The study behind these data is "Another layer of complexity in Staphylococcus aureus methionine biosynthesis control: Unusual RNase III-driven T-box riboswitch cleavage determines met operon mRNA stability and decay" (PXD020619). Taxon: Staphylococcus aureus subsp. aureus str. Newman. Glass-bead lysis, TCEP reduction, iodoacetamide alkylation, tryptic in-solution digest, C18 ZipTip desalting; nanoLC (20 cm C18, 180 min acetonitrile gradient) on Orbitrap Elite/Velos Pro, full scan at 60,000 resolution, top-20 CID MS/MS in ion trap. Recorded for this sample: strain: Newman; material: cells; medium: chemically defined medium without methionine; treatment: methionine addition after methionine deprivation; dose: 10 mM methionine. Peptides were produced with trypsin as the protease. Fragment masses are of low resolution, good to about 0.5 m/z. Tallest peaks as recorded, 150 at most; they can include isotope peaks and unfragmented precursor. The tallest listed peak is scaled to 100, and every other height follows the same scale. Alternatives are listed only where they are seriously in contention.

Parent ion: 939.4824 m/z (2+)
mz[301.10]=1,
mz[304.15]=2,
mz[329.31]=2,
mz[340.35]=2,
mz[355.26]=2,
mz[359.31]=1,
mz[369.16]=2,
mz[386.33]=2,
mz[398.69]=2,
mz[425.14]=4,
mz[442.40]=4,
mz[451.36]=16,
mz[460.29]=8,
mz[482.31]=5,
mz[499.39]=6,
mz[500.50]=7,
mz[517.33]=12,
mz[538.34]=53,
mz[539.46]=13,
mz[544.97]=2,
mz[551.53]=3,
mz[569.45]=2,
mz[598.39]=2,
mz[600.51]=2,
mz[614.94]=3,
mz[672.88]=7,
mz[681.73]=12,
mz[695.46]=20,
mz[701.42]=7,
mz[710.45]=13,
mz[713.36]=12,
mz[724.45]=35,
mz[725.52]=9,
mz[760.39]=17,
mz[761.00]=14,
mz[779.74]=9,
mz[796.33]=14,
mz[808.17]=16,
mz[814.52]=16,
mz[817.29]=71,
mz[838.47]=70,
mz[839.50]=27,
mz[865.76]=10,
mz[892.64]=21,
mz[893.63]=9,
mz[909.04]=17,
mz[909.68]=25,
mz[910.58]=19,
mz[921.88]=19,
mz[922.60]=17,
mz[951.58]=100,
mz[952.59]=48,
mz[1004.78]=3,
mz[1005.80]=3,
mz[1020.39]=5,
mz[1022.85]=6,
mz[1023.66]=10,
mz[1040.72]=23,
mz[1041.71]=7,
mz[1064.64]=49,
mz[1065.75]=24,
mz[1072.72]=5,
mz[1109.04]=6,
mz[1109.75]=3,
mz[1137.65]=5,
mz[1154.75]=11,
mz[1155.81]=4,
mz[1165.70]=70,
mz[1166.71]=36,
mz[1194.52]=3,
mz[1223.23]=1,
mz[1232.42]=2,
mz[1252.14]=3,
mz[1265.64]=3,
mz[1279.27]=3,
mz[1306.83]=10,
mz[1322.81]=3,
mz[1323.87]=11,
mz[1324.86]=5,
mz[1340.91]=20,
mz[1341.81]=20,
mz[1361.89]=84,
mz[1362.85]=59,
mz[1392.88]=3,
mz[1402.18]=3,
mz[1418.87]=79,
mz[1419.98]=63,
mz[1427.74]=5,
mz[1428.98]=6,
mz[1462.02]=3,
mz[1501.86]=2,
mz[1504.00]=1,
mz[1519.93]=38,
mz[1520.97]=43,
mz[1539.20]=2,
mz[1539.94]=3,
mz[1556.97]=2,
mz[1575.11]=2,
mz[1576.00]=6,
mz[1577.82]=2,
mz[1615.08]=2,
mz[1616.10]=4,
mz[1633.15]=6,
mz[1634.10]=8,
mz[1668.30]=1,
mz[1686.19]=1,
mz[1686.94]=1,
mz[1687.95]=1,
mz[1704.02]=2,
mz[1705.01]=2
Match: (cam)-GMLTGPVTILNWSFER, 45% or GM(cam)LTGPVTILNWSFER, 5%
Fragment matches, taking the likeliest candidate: 304.15 [y2 +ER] | 451.36 [y3 +F] | 538.34 [y4 +S] | 724.45 [y5 +W] | 838.47 [y6 +N] | 951.58 [y7 +L] | 1064.64 [y8 +I] | 1165.70 [y9 +T] | 1361.89 [y11 +PV] | 681.73 [y11^2] | 1418.87 [y12 +G] | 1519.93 [y13 +T] | 760.39 [y13^2] | 817.29 [y14^2 +L] | 359.31 [b3 +(cam)-GML] | 460.29 [b4 +T] | 517.33 [b5 +G] | 713.36 [b7 +PV] | 814.52 [b8 +T] | 1040.72 [b10 +IL] | 1154.75 [b11 +N] | 1340.91 [b12 +W] | 1427.74 [b13 +S] | 1704.02 [b15 +FE] | 1501.86 [y13-H2O] | 808.17 [y14-H2O^2] | 442.40 [b4-H2O] | 499.39 [b5-H2O] | 695.46 [b7-H2O] | 909.68 [b9-H2O] | 1137.65 [b11-NH3] | 1322.81 [b12-H2O] | 1323.87 [b12-NH3] | 1556.97 [b14-H2O] | 1686.94 [b15-NH3] | 539.46 [y4+i] | 725.52 [y5+i] | 839.50 [y6+i] | 952.59 [y7+i] | 1041.71 [b10+i] | 1065.75 [y8+i] | 1155.81 [b11+i] | 1166.71 [y9+i] | 1324.86 [b12-NH3+i] | 1341.81 [b12+i] | 1362.85 [y11+i] | 1419.98 [y12+i] | 1520.97 [y13+i] | 1705.01 [b15+i]